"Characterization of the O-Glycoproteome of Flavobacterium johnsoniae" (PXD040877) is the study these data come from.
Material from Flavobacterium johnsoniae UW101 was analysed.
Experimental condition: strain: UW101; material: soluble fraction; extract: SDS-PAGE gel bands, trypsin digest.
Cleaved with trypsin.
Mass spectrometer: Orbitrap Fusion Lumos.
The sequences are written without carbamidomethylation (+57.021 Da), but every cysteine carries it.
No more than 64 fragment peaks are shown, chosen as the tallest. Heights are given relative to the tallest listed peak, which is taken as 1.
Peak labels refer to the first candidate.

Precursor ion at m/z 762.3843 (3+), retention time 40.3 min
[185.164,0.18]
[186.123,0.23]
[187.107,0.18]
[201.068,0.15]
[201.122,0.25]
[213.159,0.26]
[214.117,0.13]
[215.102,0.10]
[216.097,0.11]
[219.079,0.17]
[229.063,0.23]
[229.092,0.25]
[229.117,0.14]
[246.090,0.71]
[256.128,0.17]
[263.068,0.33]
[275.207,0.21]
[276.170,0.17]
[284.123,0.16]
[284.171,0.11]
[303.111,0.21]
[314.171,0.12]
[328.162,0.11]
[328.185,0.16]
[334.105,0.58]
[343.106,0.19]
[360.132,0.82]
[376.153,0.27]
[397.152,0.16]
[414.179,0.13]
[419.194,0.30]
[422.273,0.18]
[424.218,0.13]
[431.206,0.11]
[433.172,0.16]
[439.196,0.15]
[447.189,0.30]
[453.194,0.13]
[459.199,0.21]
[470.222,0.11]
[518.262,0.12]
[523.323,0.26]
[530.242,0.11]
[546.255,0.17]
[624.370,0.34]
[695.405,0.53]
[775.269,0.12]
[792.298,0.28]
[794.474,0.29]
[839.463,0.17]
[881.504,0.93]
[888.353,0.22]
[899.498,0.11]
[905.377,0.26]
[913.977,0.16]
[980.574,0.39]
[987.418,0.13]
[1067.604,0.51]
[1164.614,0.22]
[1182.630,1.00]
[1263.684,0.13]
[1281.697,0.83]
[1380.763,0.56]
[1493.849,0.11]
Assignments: y2 (275.207); y3 (422.273); y4 (523.323); y5 (624.370); y6 (695.405); y7 (794.474); y8 (881.504); y9 (980.574); y10 (1067.604); y11 (1182.630); y12 (1281.697); y13 (1380.763); y14 (1493.849); y17++ (913.977); b2 (246.090); b3 (360.132); b4 (459.199); b5 (530.242); b7 (792.298); b8 (905.377); y11-H2O (1164.614); y12-H2O (1263.684); b2-NH3 (229.063); b3-NH3 (343.106); b7-NH3 (775.269); b8-NH3 (888.353); b9-NH3 (987.418); a4 (431.206); IV-CO internal (185.164); NV-CO internal (186.123); SV internal (187.107); DI-CO internal (201.122); IV internal (213.159); NV internal (214.117); VD internal (215.102); AM(ox) internal (219.079); NN internal (229.092); DI internal (229.117); M(ox)D internal (263.068); FK internal (276.170); VVD internal (314.171); NNV internal (328.162); DIV internal (328.185); AM(ox)D internal (334.105); M(ox)DI internal (376.153); VAM(ox)D internal (433.172); AM(ox)DI internal (447.189)
First choice: MNNVAM(ox)DIVVDSVSVATTFKK (confident)
Modifications: oxidation on M6; Calculated mass: 2284.1443 Da; Matched intensity: 85%; Backbone bonds with an ion: 17 of 20; Protein's organism: Flavobacterium johnsoniae; Measured neutral mass: 2284.131 Da